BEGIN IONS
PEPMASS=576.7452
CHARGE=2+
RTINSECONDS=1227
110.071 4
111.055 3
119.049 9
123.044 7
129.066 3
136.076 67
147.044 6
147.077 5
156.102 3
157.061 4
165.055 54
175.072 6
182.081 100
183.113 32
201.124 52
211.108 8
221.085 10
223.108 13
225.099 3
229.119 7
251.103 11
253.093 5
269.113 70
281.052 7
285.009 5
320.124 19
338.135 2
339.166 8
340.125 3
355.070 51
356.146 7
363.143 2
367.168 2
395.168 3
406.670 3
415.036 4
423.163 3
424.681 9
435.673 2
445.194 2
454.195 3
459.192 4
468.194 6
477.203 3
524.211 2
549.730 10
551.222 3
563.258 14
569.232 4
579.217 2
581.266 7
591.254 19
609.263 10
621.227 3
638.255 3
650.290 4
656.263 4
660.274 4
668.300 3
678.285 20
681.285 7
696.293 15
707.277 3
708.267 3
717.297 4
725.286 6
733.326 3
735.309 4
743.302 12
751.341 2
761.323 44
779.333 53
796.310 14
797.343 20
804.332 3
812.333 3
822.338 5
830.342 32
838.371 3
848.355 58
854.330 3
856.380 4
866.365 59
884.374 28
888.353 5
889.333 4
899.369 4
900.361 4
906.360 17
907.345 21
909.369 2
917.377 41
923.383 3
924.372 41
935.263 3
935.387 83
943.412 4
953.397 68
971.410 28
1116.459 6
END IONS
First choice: EVQDSHSTSY
Posterior probability: 60%
Other candidates: EVQDSHTSSY [40%]
The peaks leave doubt about the order of one residue pair.
Observed mass: 1151.476 Da
Annotation under the best match: {"182.081": "y1", "269.113": "y2", "681.285": "y6", "796.310": "y7", "924.372": "y8", "229.119": "b2", "696.293": "b6", "884.374": "b8", "971.410": "b9", "251.103": "y2-H2O", "906.360": "y8-H2O", "907.345": "y8-NH3", "211.108": "b2-H2O", "339.166": "b3-H2O", "454.195": "b4-H2O", "678.285": "b6-H2O", "866.365": "b8-H2O", "953.397": "b9-H2O", "477.203": "b9-H2O++", "201.124": "a2", "668.300": "a6", "856.380": "a8", "943.412": "a9", "225.099": "int SH", "340.125": "int DSH", "110.071": "imm. H", "136.076": "imm. Y"}

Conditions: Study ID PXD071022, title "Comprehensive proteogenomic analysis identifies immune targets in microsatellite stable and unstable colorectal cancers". The sample was obtained from Homo sapiens. Experimental condition: material: primary tumor tissue (large intestine); clinical group: colorectal adenocarcinoma; extract: HLA class I peptides (W6/32 immunoprecipitation). The peptides were analyzed without enzymatic digestion. Spectra were acquired on Orbitrap Ascend.